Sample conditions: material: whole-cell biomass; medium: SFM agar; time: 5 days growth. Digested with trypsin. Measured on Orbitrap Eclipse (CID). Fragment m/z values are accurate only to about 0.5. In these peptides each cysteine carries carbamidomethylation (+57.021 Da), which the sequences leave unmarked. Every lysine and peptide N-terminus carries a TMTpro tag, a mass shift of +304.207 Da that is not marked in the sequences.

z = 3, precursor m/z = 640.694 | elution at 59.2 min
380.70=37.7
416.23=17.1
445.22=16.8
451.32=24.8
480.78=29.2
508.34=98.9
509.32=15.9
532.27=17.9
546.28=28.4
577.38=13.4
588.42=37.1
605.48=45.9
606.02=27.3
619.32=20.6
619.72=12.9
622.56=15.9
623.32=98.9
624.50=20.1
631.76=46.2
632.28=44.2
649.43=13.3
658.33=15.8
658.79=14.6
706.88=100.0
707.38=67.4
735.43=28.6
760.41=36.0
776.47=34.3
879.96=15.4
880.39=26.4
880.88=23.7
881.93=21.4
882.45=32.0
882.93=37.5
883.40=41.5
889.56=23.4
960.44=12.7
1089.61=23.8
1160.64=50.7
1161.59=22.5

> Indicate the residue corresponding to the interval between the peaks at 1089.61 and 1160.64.
The match is alanine (A): gap 71.03, residue mass 71.04.

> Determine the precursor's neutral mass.
1919.060 Da, which is the difference m/z − 1.00728 multiplied by 3.

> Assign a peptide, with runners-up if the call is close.
1. ALGTEIAEAHDGK, 99%

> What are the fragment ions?
- y1, 451.32
- y2, 508.34
- y3, 623.32
- y4, 760.41
- y4++, 380.70
- y5++, 416.23
- b3, 546.28
- b5, 776.47
- b6, 889.56
- b6++, 445.22
- b8, 1089.61
- b9, 1160.64
- b10++, 649.43
- b11++, 706.88
- b12++, 735.43
- y6++ or b7++, 480.78
- y6 or b7, 960.44
- y2 13C, 509.32
- y3 13C, 624.50
- b9 13C, 1161.59

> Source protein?
Iron(III) dicitrate transport system, periplasmic iron-binding protein FecB (KY5_2361c, A0A291Q6N9), residues 219 to 231.

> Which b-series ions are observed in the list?
b3, b5, b6, b8, b9, b10, b11 and b12.

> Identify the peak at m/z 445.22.
m/z 445.22, ion b6++, the first 6 residues (ALGTEI), charge 2+.

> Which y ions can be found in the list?
y1, y2, y3, y4 and y5.